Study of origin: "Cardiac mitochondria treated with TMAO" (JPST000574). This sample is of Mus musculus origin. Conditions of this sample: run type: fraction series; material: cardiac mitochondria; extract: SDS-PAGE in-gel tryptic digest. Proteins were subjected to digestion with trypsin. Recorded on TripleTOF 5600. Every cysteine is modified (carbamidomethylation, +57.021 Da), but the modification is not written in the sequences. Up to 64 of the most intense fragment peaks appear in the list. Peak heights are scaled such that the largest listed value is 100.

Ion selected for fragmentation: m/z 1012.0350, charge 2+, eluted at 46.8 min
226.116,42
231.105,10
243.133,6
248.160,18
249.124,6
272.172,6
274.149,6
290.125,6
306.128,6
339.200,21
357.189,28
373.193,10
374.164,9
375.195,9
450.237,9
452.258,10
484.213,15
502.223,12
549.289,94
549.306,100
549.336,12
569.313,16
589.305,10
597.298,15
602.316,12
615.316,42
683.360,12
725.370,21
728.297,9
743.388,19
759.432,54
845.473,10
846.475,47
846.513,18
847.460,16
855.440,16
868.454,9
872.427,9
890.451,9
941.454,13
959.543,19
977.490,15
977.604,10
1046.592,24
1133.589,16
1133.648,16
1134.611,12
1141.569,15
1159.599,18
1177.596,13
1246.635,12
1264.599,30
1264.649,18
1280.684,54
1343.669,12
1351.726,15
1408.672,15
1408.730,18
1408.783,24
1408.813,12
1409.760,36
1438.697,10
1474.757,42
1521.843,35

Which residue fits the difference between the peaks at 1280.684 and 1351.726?
Measured gap 71.042 versus residue mass 71.037: a match to alanine (A).

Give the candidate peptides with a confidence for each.
EFPQLGAFSSLSPIPGFTK
How sure: 0.99

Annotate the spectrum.
248.160: y2 | 452.258: y4 | 549.306: y5 | 759.432: y7 | 846.475: y8 | 959.543: y9 | 1046.592: y10 | 1280.684: y12 | 1351.726: y13 | 1408.730: y14 | 1521.843: y15 | 374.164: b3 | 502.223: b4 | 615.316: b5 | 890.451: b8 | 977.490: b9 | 1177.596: b11 | 1264.599: b12 | 1474.757: b14 | 484.213: b4-H2O | 597.298: b5-H2O | 725.370: b7-H2O | 872.427: b8-H2O | 1159.599: b11-H2O | 1246.635: b12-H2O | 1343.669: b13-H2O | 249.124: a2 | 339.200: internal PQL

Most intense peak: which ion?
mz=549.306; ion=y5; description=the last 5 residues (PGFTK), charge 1+

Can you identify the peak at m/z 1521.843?
The ion at m/z 1521.843 is y15, corresponding to the last 15 residues (LGAFSSLSPIPGFTK), charge 1+.